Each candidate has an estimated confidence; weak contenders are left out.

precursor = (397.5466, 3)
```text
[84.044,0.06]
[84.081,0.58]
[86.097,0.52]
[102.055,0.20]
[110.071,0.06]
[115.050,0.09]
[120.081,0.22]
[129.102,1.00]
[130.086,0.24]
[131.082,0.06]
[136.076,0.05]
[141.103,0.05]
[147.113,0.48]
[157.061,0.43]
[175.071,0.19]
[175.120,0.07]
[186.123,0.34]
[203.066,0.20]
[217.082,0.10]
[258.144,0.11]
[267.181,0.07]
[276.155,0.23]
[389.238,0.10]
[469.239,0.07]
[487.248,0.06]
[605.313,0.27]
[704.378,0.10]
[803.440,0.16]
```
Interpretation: SDGKVVSEIEK
ID confidence: firm, 99%
Also possible: none found
Precursor mass error: -0.9 ppm
Intensity explained: 82%
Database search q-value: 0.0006
Protein match: Small ribosomal subunit protein eS7 (rps-7, Q23312)
Residues: 11-21
Ion assignments: 84.044 imm(E-H2O) | 84.081 imm(K-NH3) | 86.097 imm(L/I) | 102.055 imm(E) | 129.102 y1-H2O | 130.086 y1-NH3 | 147.113 y1 | 175.071 a2 | 186.123 internal-GK | 203.066 b2 | 217.082 internal-SE | 258.144 y2-H2O | 276.155 y2 | 389.238 y3 | 469.239 b5-H2O | 487.248 b5 | 605.313 y5 | 704.378 y6 | 803.440 y7

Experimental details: The origin of the sample is Caenorhabditis elegans. The protease here was trypsin. Instrument: Q Exactive HF, HCD.